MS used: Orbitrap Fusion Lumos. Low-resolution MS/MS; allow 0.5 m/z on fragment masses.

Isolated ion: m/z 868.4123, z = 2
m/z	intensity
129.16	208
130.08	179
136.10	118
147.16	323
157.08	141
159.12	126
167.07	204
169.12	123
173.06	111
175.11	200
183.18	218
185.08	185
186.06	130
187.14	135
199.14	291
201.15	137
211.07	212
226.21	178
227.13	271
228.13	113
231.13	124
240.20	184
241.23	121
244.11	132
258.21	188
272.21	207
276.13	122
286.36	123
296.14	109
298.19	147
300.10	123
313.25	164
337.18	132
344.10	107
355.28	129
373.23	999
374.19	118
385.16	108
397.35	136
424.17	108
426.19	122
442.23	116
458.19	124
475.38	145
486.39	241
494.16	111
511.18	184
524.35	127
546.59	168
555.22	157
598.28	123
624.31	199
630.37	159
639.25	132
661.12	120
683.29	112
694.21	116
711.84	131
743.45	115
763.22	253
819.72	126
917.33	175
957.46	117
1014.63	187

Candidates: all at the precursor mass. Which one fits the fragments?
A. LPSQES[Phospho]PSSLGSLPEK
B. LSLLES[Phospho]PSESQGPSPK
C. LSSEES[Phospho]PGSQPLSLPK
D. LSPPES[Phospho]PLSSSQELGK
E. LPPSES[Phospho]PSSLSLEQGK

Best fit: A
Matched b and y ions by option: 14 for A, 4 for B, 4 for C, 5 for D and 5 for E.

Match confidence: secure, 98%
Fragment ions:
129.16 → y1-H2O
147.16 → y1
183.18 → a2
211.07 → b2
258.21 → y2-H2O
276.13 → y2
298.19 → b3
373.23 → y3
374.19 → y3 M+1
426.19 → b4
486.39 → y4
555.22 → b5
624.31 → b6-H3PO4
630.37 → y6
694.21 → a6
743.45 → y7
917.33 → y9
1014.63 → y10